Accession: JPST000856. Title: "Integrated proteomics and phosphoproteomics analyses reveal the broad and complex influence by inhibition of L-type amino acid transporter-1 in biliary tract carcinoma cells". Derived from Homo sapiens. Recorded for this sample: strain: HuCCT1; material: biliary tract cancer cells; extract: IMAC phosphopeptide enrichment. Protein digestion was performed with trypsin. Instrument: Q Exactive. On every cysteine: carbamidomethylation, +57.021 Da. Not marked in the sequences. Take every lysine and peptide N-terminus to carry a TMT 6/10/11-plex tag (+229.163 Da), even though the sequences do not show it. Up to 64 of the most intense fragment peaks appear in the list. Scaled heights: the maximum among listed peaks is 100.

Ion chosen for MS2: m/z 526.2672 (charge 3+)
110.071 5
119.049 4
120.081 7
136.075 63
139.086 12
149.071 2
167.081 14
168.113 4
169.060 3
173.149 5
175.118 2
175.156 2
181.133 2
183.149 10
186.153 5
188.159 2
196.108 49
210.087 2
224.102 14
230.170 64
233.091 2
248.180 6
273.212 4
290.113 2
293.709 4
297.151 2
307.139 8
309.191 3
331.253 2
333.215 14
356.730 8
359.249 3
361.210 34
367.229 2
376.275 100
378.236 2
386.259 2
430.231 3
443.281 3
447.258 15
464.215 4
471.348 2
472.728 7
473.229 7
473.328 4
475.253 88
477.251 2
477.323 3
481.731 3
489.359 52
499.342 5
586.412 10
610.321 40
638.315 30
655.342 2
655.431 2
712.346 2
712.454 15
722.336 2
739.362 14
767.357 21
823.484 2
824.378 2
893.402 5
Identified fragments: 136.08 = immonium Y | 230.17 = intact tag | 293.71 = y3++ | 333.22 = a1 | 356.73 = y5-H3PO4++ | 359.25 = y1-NH3 | 361.21 = b1 | 376.28 = y1 | 447.26 = a2 | 471.35 = y2-H2O | 475.25 = b2 | 489.36 = y2 | 586.41 = y3 | 610.32 = a3 | 638.32 = b3 | 655.43 = y4-H3PO4 | 712.45 = y5-H3PO4 | 739.36 = a4 | 767.36 = b4 | 824.38 = b5 | 893.40 = b6-H3PO4
Candidate peptides:
  MNYEGS[Phospho]PIK: 99%
Modifications: phosphorylation on S6
Theoretical neutral mass: 1575.7774 Da
Share of listed intensity explained: 72%
Backbone bonds with an ion: 8 of 8
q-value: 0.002
Protein's organism: Homo sapiens